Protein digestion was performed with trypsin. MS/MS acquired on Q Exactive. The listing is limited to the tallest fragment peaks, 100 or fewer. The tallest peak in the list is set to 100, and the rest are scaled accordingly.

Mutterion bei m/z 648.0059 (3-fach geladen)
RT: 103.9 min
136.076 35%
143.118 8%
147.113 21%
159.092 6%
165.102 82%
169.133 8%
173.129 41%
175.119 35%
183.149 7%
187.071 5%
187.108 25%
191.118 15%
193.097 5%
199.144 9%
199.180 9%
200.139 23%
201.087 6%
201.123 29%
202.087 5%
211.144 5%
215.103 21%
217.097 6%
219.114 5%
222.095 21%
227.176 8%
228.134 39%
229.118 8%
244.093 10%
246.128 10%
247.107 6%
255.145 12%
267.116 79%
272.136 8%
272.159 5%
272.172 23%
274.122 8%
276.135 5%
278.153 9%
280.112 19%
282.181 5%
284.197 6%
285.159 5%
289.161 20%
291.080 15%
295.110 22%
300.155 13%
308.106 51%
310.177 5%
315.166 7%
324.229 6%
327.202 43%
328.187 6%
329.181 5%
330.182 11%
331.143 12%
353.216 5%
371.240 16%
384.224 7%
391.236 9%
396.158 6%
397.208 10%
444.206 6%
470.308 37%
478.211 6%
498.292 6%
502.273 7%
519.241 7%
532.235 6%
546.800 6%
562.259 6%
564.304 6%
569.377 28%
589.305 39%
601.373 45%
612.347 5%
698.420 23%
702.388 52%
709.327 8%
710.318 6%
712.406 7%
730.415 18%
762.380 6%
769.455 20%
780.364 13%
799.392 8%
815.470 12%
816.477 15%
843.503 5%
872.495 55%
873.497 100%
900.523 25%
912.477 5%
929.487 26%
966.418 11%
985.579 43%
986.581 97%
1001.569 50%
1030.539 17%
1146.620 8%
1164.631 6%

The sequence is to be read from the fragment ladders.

Taking the precursor at m/z 648.0059 with its charge of 3+, we get a neutral mass of 1940.996 Da.

y ladder from the C-terminus, baseline water + proton = 19.018:
y1 175.119: +156.101 = R
y2 272.172: +97.053 = P
y3 371.240: +99.068 = V
y4 470.308: +99.068 = V
y5 569.377: +99.069 = V
y6 698.420: +129.043 = E
y7 769.455: +71.035 = A
y8 929.487: +160.032 = C(+57.02)
y9 1030.539: +101.052 = T
Remaining mass between the last y ion and MH+: 911.46 = a gap of unknown composition

Starting from a proton (1.007), the b series reads from the N-terminus:
b2 201.123: +200.116 = maybe L/I + S, or T + V; order not shown
b3 315.166: +114.043 = N
b4 444.206: +129.040 = E
b ion 799.392: +355.186 = a gap of unknown composition
b ion 912.477: +113.085 = L/I

Together the steps give <gap 200.116>NE<gap 355.186>LTC[Carbamidomethyl]AEVVVPR, with each open stretch written as its mass. Each L may be isoleucine.

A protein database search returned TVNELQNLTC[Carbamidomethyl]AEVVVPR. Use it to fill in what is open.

200.116 Da is TV, whose residues add up to 200.116.
355.186 Da is LQN, whose residues add up to 355.186.
Calculated mass 1940.999 Da; observed 1940.996 Da.

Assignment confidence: secure, 99%
Labelled peaks: 173.129 a2 | 175.119 y1 | 201.123 b2 | 255.145 y2-NH3 | 272.172 y2 | 315.166 b3 | 371.240 y3 | 444.206 b4 | 470.308 y4 | 569.377 y5 | 698.420 y6 | 769.455 y7 | 799.392 b7 | 912.477 b8 | 929.487 y8 | 1030.539 y9